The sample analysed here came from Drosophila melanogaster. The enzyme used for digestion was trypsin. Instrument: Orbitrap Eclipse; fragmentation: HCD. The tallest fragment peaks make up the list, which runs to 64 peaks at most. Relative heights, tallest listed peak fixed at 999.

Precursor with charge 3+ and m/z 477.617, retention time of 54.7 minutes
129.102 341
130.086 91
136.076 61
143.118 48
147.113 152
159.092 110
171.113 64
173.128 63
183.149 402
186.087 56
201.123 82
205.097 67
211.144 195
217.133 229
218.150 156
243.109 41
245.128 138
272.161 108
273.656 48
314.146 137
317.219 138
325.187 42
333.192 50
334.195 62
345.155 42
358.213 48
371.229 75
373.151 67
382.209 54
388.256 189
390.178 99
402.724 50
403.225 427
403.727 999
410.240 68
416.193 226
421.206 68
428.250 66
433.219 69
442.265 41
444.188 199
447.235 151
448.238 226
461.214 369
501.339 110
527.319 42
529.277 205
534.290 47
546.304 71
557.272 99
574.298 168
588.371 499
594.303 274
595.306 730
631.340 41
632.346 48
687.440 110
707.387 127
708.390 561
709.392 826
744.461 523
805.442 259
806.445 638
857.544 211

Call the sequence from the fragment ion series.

Precursor record: m/z 477.617 | charge 3+ | neutral mass 1429.829 Da.

The y series is read from the C-terminus and starts from water plus a proton (19.018):
y1 147.113: +128.095 = K
y2 218.150: +71.037 = A
y3 317.219: +99.069 = V
y4 388.256: +71.037 = A
y5 501.339: +113.083 = L/I
y6 588.371: +87.032 = S
y7 687.440: +99.069 = V
y8 744.461: +57.021 = G
y9 857.544: +113.083 = L/I
Going from the last y ion to the whole peptide (MH+): 573.29 = residues not identified by this step

Reading from the N-terminal end, the b series starts at a proton (1.007):
b2 205.097: +204.090 = a gap (could be F + G, in either order)
b4 390.178: +185.081 = a gap (could be A + N, or G + Q, in either order)
b5 461.214: +71.036 = A
b6 574.298: +113.084 = L/I

Combined: <204.090><185.081>ALLGVSLAVAK. These steps give only the mass of each gap. Read L as L or I.

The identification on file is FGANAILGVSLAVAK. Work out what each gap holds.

The gap of 204.090 is FG, calculated 204.090.
The gap of 185.081 is AN, calculated 185.080.
The peptide's calculated mass is 1429.829 Da.

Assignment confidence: 99%
Fragment annotation: 744.461 -> y8, 588.371 -> y6, 461.214 -> b5, 129.102 -> y1-H2O, 857.544 -> y9, 444.188 -> b5-NH3, 388.256 -> y4, 574.298 -> b6, 218.150 -> y2, 147.113 -> y1, 317.219 -> y3, 314.146 -> internal GANA, 501.339 -> y5, 687.440 -> y7, 272.161 -> internal SLA, 390.178 -> b4, 557.272 -> b6-NH3, 130.086 -> y1-NH3, 201.123 -> y2-NH3, 371.229 -> y4-NH3, 546.304 -> a6, 433.219 -> a5, 205.097 -> b2, 373.151 -> b4-NH3, 243.109 -> internal GAN
Likely also present: FPLFGGWK [z=2] - 245.128 -> b2, 333.192 -> y2, 358.213 -> b3, 447.235 -> y4, 594.303 -> y5, 707.387 -> y6